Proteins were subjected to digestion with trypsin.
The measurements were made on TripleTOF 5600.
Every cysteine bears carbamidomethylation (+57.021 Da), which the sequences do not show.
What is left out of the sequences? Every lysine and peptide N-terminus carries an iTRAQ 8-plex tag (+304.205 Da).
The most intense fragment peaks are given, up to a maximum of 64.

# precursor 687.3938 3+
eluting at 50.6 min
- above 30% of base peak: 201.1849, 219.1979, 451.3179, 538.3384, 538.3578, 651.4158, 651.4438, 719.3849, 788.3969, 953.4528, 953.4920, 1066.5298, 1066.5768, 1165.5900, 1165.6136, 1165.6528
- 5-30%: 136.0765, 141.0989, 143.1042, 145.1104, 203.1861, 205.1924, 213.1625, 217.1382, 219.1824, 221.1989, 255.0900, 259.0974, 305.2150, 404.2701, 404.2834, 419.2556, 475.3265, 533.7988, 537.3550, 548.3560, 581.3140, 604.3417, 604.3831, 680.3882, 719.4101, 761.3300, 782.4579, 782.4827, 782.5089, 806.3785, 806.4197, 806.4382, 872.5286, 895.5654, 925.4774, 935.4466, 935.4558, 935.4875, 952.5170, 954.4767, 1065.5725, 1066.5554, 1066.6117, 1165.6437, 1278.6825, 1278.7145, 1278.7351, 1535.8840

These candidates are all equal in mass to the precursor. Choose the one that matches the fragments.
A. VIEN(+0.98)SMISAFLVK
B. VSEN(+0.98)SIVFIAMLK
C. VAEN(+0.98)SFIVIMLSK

C, sequence VAEN(+0.98)SFIVIMLSK.

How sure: confident
Peak identities:
451.3179  y1
538.3578  y2
651.4438  y3
782.4827  y4
895.5654  y5
404.2834  b1
475.3265  b2
719.3849  b4
806.4197  b5
953.4920  b6
1066.5768  b7
1165.6437  b8
1278.7145  b9
788.3969  b5-18
935.4875  b6-18
305.2150  tag ion